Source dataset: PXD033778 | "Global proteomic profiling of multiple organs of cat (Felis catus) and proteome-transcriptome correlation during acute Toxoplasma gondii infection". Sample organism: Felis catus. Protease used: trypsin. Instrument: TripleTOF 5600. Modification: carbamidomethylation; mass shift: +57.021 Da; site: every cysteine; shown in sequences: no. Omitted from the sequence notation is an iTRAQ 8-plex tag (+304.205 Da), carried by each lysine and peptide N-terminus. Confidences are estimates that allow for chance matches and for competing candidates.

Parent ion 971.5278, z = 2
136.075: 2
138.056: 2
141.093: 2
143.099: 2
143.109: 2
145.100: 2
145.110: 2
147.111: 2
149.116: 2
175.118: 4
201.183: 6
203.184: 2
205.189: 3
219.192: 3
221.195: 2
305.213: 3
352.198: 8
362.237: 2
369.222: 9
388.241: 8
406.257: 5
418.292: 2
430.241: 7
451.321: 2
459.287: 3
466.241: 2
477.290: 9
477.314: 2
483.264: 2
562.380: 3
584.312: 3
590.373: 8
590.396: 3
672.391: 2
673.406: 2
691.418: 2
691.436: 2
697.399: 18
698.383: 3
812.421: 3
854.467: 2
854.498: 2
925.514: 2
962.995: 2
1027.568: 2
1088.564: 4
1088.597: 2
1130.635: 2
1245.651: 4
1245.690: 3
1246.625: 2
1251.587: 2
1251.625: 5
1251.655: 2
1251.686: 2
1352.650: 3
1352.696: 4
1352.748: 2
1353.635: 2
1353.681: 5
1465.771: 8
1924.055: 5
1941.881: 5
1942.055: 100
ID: TALTYYLDITNPPR
Chance of being right: 0.99
PTMs: only the fixed ones
Chemical formula: C82[13C]7H140N21[15N]O26
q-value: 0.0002
Protein match: NADPH--cytochrome P450 reductase (POR, A0ABI7WFJ3)
Position in protein: 491-504
Species: Felis catus
Precursor neutral mass: 1941.041 Da
Order not fixed by the main ion series: none
Ions assigned: 136.075 immonium Y, 175.118 y1, 305.213 tag ion, 352.198 y3-NH3, 369.222 y3, 406.257 b1, 459.287 b2-H2O, 466.241 y4-NH3, 477.290 b2, 483.264 y4, 562.380 a3, 584.312 y5, 590.373 b3, 673.406 b4-H2O, 691.436 b4, 697.399 y6, 812.421 y7, 854.498 b5, 925.514 y8, 962.995 p-NH3++, 1088.564 y9, 1130.635 b7, 1245.651 b8, 1251.625 y10, 1352.696 y11, 1465.771 y12, 1942.055 p